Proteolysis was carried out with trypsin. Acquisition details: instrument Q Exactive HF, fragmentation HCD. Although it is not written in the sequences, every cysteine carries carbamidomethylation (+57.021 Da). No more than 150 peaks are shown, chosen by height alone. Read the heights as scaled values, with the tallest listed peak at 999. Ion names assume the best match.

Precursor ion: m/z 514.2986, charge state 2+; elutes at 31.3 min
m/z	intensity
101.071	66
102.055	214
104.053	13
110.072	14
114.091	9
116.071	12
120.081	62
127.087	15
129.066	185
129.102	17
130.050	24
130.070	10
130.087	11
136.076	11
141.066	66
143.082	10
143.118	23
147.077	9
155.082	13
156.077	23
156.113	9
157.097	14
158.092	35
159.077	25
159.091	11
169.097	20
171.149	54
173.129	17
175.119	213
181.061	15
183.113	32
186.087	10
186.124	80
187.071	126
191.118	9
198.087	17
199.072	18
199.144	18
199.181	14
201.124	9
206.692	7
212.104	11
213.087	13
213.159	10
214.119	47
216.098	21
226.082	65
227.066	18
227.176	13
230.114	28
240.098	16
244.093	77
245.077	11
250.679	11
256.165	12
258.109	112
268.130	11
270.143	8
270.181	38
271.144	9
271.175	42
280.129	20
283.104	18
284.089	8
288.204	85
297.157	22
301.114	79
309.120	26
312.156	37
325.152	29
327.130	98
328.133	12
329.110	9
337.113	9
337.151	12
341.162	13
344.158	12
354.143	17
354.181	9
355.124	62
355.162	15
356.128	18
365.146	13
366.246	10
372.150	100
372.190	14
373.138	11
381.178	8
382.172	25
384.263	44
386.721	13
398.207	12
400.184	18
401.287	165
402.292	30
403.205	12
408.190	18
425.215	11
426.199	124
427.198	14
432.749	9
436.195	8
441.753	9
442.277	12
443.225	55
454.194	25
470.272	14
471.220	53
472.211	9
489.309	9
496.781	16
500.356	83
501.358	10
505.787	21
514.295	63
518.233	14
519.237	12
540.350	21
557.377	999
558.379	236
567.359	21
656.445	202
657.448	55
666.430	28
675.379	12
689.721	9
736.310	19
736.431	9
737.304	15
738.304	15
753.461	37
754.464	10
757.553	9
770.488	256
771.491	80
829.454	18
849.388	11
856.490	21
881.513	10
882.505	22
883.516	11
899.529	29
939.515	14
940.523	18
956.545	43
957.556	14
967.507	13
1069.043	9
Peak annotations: y1 (175.119), y2 (288.204), y5 (557.377), y6 (656.445), y9 (899.529), b2 (186.087), b4 (372.150), b5 (471.220), y2-NH3 (271.175), y5-NH3 (540.350), y7-H2O (753.461), y9-H2O (881.513), y9-NH3 (882.505), y9-NH3^2+ (441.753), b3-NH3 (240.098), b4-H2O (354.143), b4-NH3 (355.124), b5-NH3 (454.194), a1 (101.071), a2 (158.092), a4 (344.158), a5 (443.225), prec-NH3^2+ (505.787), prec^2+ (514.295), int(GAD) (244.093), int(VVA) (270.181), b4-NH3 isotope (356.128), y5 isotope (558.379), y6 isotope (657.448), y7-H2O isotope (754.464), y9-NH3 isotope (883.516)
Putative peptide: QGADVVAVIR (confident, 99%)
Mods: none
Matched intensity: 44%
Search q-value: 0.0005
Order taken from the database: A3-D4, V6-V8